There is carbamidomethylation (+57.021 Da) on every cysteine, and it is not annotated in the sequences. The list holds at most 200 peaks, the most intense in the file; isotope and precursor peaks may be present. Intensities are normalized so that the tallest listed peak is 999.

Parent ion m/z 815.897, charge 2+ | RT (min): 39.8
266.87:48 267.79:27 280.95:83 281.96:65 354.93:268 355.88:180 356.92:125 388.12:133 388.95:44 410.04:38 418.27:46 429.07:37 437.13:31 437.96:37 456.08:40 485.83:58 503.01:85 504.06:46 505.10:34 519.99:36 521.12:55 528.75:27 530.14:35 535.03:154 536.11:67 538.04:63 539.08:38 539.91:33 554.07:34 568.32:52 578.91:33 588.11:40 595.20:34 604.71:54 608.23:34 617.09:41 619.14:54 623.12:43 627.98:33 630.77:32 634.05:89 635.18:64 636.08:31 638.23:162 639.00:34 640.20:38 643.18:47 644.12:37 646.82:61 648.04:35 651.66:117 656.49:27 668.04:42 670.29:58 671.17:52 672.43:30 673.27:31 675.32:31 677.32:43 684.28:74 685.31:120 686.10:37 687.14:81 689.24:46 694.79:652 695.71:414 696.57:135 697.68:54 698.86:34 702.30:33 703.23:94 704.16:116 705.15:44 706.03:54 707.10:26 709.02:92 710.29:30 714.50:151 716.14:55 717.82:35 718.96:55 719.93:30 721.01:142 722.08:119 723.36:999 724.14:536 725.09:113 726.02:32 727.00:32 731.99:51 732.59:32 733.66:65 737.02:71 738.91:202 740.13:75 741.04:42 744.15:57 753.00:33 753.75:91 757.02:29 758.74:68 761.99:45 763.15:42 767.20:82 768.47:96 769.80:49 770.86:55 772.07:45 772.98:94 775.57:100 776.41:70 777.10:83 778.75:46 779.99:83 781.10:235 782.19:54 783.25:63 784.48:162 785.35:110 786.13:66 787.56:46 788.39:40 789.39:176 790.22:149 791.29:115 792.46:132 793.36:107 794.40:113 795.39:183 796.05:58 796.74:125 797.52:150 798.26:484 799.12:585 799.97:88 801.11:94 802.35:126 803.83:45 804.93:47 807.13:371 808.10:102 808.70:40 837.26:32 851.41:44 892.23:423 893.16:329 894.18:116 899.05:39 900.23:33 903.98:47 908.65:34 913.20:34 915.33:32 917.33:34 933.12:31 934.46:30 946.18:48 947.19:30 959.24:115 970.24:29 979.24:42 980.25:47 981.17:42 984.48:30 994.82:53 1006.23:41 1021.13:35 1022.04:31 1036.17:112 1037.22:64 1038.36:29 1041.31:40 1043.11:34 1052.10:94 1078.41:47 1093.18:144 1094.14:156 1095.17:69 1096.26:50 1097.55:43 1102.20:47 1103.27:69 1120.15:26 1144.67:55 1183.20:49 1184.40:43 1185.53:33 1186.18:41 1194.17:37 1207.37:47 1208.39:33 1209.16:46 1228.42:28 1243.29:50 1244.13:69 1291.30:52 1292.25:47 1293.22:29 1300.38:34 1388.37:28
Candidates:
#1 GQGPPTGGSPPYFGPSK [0.99]
Mods: none; Formula: C74H107N19O23; Theoretical neutral mass: 1629.7787 Da; Intensity explained: 21%; Bonds covered: 10 of 16; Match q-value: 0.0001
Identified fragments:
388.12,y4
388.95,y4 13C
521.12,b6-NH3
535.03,y5
536.11,y5 13C
538.04,b6
634.05,b8-H2O
694.79,y14++
721.01,b9-H2O
723.36,y15++
777.10,y7-H2O
795.39,y7
892.23,y8
979.24,y9
1036.17,y10
1037.22,y10 13C
1093.18,y11
1243.29,b13
1300.38,b14

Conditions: The enzyme used for digestion was trypsin. Fragment ions were generated by CID. Fragments were measured at unit resolution, so match them within 0.5 m/z.